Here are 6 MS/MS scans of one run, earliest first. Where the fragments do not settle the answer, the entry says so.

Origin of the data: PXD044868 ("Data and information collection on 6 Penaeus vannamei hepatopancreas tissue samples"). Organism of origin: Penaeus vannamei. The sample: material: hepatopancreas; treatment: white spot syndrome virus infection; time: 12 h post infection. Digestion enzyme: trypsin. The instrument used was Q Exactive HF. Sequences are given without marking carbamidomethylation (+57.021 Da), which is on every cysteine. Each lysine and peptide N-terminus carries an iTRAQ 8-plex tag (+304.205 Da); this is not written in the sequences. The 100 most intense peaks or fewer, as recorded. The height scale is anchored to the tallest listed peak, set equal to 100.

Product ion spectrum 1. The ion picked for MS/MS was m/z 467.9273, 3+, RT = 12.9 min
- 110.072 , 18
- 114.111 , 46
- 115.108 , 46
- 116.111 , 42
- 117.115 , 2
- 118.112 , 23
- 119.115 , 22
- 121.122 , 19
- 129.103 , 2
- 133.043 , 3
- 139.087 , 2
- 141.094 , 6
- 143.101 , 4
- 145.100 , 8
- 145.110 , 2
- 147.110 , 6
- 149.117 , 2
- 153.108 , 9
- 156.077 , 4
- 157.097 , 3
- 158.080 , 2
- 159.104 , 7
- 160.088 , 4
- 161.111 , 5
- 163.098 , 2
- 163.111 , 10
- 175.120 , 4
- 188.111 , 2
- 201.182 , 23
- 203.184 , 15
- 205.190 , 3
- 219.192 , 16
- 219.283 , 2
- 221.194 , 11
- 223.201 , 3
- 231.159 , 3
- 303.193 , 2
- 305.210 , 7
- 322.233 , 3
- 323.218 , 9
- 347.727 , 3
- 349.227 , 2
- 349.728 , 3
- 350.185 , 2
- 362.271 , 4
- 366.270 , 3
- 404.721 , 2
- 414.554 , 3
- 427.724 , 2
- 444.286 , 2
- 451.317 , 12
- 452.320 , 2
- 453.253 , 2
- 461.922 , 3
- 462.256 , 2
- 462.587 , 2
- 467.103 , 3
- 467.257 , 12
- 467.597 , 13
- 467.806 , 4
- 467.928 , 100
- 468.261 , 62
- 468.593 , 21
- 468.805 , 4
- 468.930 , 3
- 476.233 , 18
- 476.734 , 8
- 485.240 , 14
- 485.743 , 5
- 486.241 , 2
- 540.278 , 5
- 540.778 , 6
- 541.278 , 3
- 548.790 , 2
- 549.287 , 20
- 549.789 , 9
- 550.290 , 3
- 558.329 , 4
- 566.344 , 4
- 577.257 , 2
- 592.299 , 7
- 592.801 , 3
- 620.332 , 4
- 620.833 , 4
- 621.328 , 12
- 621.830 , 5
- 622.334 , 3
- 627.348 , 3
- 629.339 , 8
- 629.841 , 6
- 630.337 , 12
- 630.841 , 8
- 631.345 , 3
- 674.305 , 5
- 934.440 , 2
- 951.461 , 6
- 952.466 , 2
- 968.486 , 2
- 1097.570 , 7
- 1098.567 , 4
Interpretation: RGGCTDK
Estimated confidence: 75%
Lower-ranked matches: none close
Peaks accounted for:
m/z 451.317: y1
m/z 566.344: y2
m/z 231.159: b1^2
m/z 951.461: b6
m/z 476.233: b6^2
m/z 558.329: b3-17
m/z 934.440: b6-17
m/z 461.922: prec-18^3
m/z 467.928: prec^3
m/z 133.043: immonium C(cam)
m/z 305.210: cleaved tag
m/z 114.111: tag reporter
m/z 115.108: tag reporter
m/z 116.111: tag reporter
m/z 117.115: tag reporter
m/z 118.112: tag reporter
m/z 119.115: tag reporter
m/z 121.122: tag reporter
m/z 452.320: y1 iso1
m/z 462.256: prec-18^3 iso1
m/z 462.587: prec-18^3 iso2
m/z 468.261: prec^3 iso1
m/z 468.593: prec^3 iso2
m/z 468.930: prec^3 iso3
m/z 476.734: b6^2 iso1
m/z 952.466: b6 iso1

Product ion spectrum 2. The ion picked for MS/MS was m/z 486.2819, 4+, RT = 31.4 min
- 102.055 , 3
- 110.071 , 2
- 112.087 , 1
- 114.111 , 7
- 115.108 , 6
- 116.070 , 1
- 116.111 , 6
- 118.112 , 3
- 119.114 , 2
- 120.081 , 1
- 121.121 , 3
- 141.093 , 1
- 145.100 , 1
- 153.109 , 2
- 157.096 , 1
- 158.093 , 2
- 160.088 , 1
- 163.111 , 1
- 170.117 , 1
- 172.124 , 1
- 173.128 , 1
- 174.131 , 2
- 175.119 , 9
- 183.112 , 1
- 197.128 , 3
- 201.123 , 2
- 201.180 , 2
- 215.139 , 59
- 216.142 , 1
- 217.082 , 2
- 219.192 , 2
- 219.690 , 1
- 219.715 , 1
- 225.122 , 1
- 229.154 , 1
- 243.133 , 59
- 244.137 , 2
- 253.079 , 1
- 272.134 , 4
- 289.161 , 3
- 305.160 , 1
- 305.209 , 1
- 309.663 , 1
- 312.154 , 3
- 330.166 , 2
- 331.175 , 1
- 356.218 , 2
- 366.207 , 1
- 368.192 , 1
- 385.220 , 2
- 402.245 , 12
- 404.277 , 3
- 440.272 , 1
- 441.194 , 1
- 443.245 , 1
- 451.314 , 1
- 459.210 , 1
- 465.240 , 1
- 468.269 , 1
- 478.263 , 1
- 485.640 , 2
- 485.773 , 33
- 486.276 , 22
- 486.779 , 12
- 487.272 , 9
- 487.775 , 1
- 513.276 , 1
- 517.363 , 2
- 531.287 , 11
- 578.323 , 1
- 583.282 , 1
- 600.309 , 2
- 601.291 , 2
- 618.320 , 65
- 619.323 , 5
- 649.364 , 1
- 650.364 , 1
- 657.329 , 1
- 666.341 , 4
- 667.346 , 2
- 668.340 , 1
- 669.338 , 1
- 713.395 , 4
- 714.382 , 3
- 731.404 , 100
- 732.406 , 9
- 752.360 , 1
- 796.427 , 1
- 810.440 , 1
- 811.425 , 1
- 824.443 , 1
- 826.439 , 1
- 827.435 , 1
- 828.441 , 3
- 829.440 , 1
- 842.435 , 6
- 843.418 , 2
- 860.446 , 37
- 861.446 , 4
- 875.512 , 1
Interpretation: unknown

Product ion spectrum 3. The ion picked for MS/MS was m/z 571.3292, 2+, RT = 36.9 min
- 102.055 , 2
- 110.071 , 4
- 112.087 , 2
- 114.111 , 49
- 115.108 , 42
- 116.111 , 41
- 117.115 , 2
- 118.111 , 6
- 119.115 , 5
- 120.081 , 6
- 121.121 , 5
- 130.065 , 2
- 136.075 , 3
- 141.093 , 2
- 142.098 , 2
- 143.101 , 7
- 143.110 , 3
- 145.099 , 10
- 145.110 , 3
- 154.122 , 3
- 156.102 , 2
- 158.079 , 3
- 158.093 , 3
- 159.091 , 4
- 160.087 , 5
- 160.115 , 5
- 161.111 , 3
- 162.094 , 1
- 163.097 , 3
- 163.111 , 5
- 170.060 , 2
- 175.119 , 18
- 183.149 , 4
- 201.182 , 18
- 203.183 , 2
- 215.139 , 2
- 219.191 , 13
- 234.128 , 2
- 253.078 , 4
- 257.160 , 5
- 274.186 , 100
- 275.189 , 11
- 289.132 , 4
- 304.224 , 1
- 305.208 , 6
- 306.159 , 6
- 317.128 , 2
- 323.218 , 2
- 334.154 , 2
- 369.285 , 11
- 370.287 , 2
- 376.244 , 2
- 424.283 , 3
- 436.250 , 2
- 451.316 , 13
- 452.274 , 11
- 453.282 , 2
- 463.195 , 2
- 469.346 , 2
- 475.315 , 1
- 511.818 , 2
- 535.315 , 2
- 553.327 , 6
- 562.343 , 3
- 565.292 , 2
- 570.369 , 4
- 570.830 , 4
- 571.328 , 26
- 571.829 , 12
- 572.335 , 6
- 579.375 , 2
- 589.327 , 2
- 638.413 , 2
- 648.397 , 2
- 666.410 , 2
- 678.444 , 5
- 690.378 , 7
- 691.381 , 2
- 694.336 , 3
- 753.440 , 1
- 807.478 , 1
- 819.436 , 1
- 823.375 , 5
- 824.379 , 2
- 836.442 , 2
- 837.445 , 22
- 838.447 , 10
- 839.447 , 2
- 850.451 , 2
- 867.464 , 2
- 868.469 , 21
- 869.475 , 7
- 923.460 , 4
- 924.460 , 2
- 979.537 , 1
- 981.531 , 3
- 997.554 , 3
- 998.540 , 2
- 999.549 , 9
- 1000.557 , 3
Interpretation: FTISDVR
Estimated confidence: 80%
Lower-ranked matches: none close
Peaks accounted for:
m/z 175.119: y1
m/z 274.186: y2
m/z 589.327: y5
m/z 690.378: y6
m/z 452.274: b1
m/z 553.327: b2
m/z 666.410: b3
m/z 753.440: b4
m/z 868.469: b5
m/z 158.093: y1-17
m/z 257.160: y2-17
m/z 535.315: b2-18
m/z 648.397: b3-18
m/z 850.451: b5-18
m/z 424.283: a1
m/z 638.413: a3
m/z 571.328: prec^2
m/z 215.139: internal-TI
m/z 112.087: immonium R-17
m/z 114.111: tag reporter
m/z 115.108: tag reporter
m/z 116.111: tag reporter
m/z 117.115: tag reporter
m/z 118.111: tag reporter
m/z 119.115: tag reporter
m/z 121.121: tag reporter
m/z 275.189: y2 iso1
m/z 453.282: b1 iso1
m/z 571.829: prec^2 iso1
m/z 572.335: prec^2 iso2
m/z 691.381: y6 iso1
m/z 869.475: b5 iso1

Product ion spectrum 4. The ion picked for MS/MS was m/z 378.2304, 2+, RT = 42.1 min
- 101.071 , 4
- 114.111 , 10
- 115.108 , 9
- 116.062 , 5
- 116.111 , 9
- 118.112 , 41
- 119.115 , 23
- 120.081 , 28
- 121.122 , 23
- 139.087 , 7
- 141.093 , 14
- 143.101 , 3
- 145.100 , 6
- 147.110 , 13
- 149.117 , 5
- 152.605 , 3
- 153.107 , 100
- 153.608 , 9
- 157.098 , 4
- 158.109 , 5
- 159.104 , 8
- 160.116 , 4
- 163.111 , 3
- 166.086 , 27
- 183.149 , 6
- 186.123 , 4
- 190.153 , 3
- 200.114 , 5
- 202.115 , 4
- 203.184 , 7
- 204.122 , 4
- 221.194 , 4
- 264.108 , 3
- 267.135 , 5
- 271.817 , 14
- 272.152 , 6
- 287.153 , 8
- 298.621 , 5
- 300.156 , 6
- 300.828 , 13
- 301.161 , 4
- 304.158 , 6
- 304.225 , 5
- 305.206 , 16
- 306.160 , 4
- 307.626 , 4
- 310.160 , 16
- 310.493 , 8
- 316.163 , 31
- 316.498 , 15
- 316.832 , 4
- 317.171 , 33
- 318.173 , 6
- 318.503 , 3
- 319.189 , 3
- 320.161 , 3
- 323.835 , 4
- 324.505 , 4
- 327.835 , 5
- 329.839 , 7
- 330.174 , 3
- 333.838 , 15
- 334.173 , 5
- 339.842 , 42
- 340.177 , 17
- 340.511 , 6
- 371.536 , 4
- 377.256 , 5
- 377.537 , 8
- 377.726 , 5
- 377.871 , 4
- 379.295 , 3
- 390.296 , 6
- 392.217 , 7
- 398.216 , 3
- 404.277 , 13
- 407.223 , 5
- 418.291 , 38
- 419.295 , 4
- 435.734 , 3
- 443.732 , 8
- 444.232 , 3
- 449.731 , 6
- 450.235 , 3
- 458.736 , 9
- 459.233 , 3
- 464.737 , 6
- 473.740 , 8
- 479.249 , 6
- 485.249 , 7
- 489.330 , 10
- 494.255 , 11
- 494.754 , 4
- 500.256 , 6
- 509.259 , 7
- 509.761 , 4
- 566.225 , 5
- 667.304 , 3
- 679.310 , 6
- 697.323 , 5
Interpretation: no peptide assigned

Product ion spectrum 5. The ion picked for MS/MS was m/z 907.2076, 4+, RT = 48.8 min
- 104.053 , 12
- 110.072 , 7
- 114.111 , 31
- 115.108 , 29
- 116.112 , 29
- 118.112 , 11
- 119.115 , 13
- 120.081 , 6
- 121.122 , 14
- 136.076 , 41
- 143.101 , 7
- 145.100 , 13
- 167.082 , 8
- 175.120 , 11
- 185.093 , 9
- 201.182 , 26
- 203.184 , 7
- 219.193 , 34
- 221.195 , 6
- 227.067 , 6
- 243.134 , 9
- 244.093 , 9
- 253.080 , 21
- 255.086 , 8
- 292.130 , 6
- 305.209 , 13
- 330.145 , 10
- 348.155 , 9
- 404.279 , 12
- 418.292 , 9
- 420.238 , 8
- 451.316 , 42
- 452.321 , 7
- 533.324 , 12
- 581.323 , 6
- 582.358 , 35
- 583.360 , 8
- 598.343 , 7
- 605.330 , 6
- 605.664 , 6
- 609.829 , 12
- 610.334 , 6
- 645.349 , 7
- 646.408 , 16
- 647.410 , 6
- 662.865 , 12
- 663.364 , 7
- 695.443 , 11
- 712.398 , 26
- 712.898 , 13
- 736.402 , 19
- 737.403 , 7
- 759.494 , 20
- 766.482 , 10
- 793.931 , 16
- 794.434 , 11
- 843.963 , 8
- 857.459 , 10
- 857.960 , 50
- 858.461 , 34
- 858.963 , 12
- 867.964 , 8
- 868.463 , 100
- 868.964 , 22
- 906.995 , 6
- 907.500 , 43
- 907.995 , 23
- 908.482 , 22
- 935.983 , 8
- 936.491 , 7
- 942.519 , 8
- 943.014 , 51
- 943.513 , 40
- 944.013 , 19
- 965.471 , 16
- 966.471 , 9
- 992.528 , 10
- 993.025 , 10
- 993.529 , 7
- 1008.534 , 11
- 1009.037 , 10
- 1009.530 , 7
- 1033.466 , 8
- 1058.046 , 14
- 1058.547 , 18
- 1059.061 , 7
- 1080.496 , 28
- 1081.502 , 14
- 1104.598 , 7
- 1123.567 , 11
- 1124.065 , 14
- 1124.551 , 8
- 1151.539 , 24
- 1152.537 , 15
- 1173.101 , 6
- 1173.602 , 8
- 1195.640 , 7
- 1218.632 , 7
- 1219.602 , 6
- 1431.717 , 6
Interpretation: DVKEDEVYQVAMPSYLANGGDGYEVIR
Estimated confidence: 90%
Lower-ranked matches: none close
Modifications: only the fixed ones | Elemental formula: C146[13C]14H249N39[15N]2O52S | Intensity explained: 40% | Stretches of unproven order: V2-D5, V10-A11, P13-N18, G19-D21, G22-I26
Peaks accounted for:
m/z 175.120: y1
m/z 736.402: y6
m/z 965.471: y9
m/z 420.238: b1
m/z 598.343: b5^2
m/z 662.865: b6^2
m/z 712.398: b7^2
m/z 793.931: b8^2
m/z 857.960: b9^2
m/z 943.014: b11^2
m/z 1008.534: b12^2
m/z 1173.101: b15-18^2
m/z 330.145: internal-PSY-18
m/z 348.155: internal-PSY
m/z 104.053: immonium M
m/z 136.076: immonium Y
m/z 114.111: tag reporter
m/z 115.108: tag reporter
m/z 116.112: tag reporter
m/z 118.112: tag reporter
m/z 119.115: tag reporter
m/z 121.122: tag reporter
m/z 663.364: b6^2 iso1
m/z 712.898: b7^2 iso1
m/z 737.403: y6 iso1
m/z 794.434: b8^2 iso1
m/z 858.461: b9^2 iso1
m/z 858.963: b9^2 iso2
m/z 943.513: b11^2 iso1
m/z 944.013: b11^2 iso2
m/z 966.471: y9 iso1
m/z 1009.037: b12^2 iso1
m/z 1173.602: b15-18^2 iso1

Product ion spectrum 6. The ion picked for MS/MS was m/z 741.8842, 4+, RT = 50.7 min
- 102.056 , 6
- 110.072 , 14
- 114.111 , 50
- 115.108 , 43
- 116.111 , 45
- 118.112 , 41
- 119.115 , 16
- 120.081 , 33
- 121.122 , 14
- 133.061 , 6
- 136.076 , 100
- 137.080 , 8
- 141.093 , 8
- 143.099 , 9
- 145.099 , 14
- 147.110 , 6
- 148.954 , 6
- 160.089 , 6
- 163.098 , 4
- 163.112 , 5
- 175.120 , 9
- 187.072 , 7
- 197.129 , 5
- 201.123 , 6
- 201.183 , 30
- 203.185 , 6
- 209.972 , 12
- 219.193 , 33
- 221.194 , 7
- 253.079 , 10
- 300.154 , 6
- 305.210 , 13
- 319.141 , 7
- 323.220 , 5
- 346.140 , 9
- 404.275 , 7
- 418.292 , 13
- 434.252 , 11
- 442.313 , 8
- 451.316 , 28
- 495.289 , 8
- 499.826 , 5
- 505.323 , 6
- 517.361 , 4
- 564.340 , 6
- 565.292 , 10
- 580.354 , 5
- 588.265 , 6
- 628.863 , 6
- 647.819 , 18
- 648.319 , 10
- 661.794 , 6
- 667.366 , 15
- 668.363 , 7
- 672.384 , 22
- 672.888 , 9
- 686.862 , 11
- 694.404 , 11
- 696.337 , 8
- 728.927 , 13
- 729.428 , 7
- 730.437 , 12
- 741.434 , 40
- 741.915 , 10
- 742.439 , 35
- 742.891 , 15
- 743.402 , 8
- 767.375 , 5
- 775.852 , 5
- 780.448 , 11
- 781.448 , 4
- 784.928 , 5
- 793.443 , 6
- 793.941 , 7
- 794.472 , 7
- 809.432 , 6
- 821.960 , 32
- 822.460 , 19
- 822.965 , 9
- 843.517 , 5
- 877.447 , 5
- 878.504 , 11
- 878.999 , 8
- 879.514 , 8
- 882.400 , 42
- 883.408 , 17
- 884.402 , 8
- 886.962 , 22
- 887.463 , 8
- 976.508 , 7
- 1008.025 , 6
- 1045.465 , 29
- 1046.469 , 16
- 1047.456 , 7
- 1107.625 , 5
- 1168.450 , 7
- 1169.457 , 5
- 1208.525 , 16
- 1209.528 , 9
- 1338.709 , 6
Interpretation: none found
Several fragments fit a peptide of similar m/z: EMMADYYLGELSEEDKK (4+, m/z 741.63): y1 451.316, b2 565.292, b3 696.337, b4 767.375, b5 882.400, b6 1045.465, b7 1208.525